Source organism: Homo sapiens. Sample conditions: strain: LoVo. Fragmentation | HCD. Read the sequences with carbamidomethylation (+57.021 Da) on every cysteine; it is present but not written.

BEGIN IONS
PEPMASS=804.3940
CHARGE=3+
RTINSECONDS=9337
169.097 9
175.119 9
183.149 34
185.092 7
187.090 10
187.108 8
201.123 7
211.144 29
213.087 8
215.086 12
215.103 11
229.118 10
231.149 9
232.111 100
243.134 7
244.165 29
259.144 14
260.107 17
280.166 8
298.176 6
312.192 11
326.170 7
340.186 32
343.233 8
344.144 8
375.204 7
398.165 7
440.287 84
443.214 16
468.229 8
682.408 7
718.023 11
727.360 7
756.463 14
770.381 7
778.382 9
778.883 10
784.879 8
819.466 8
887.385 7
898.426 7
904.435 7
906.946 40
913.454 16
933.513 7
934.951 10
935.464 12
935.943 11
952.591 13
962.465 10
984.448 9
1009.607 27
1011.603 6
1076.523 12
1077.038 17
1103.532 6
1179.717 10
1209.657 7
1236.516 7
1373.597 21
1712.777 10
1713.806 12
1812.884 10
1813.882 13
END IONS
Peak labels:
232.111  a2
260.107  b2
340.186  internal-PLE
343.233  y3
440.287  y4
682.408  y6
718.023  y18+++
727.360  y12++
784.879  y13++
819.466  y7
898.426  y15-NH3++
906.946  y15++
933.513  y8
962.465  y16-H2O++
1076.523  y18++
1209.657  y10
1812.884  y15
1813.882  y15 13C
Top hit: CVPLEPFDEDYLNHLEPPVK
Match probability: 99%
Modifications: only the fixed ones
Mass error: +3.6 ppm
Intensity explained: 42%
Protein: Nuclear protein localization protein 4 homolog (NPLOC4, Q8TAT6)